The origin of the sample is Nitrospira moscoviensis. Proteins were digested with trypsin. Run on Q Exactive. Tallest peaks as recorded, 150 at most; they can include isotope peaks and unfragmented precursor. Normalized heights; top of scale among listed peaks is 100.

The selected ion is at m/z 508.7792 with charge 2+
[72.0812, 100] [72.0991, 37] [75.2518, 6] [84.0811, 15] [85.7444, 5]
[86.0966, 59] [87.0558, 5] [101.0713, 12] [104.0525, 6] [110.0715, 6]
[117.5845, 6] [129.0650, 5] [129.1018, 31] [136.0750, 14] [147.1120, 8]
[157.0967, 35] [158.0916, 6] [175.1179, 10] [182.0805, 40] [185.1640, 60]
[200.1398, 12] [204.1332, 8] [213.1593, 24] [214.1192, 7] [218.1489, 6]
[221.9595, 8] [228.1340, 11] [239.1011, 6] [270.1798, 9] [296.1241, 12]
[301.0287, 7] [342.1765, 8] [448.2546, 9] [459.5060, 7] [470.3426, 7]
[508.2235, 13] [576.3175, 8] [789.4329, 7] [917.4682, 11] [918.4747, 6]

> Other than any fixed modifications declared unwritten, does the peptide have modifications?
No, there is none to report.

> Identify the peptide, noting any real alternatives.
VGANVQMVAK
Estimated confidence: firm, 99%

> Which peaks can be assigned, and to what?
immonium V 72.0812; immonium K-NH3 84.0811; immonium N 87.0558; immonium Q 101.0713; immonium M 104.0525; a2 129.1018; y1 147.1120; b2 157.0967; a3 200.1398; y2 218.1489; b3 228.1340; b4 342.1765; y4 448.2546; y5 576.3175; y7 789.4329